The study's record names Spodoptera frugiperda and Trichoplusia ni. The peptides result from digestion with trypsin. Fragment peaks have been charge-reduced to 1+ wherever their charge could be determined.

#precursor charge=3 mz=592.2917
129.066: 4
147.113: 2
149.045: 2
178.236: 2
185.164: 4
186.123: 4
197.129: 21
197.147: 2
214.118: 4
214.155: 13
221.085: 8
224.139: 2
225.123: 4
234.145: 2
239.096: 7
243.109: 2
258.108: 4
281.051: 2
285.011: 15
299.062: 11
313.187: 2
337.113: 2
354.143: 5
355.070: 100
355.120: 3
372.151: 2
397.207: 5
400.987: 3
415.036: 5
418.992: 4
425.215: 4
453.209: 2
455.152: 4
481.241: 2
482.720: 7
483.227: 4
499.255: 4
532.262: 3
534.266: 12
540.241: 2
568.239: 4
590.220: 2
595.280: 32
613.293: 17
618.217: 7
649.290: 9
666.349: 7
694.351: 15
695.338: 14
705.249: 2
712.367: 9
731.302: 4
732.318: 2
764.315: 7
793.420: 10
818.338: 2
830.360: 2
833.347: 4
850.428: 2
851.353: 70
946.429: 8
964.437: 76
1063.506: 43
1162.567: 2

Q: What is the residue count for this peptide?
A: Residues: 15.

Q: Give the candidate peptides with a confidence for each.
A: QIEQNVVISDDHYSK
Certainty: confident, 99%
Other contenders: none close

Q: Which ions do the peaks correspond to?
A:
  147.113 y1
  234.145 y2
  397.207 y3
  534.266 y4
  649.290 y5
  764.315 y6
  851.353 y7
  964.437 y8
  482.720 y8^2+
  1063.506 y9
  532.262 y9^2+
  1162.567 y10
  499.255 b4
  613.293 b5
  712.367 b6
  833.347 y7-H2O
  946.429 y8-H2O
  224.139 b2-H2O
  225.123 b2-NH3
  481.241 b4-H2O
  595.280 b5-H2O
  694.351 b6-H2O
  695.338 b6-NH3
  793.420 b7-H2O
  214.155 a2
  186.123 internal-NV-CO
  214.118 internal-NV
  243.109 internal-QN
  258.108 internal-EQ
  313.187 internal-NVV
  354.143 internal-EQN-H2O
  372.151 internal-EQN
  455.152 internal-SDDH

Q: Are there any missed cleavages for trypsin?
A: No site was missed.

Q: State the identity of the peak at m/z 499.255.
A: mz=499.255; ion=b4; description=the first 4 residues (QIEQ), charge 1+

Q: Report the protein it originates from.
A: Uncharacterized protein LOC113506337 isoform X1 (LOC113506337, A0A7E5WXF5, Trichoplusia ni), residues 717 to 731.

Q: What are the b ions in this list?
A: b4, b5 and b6.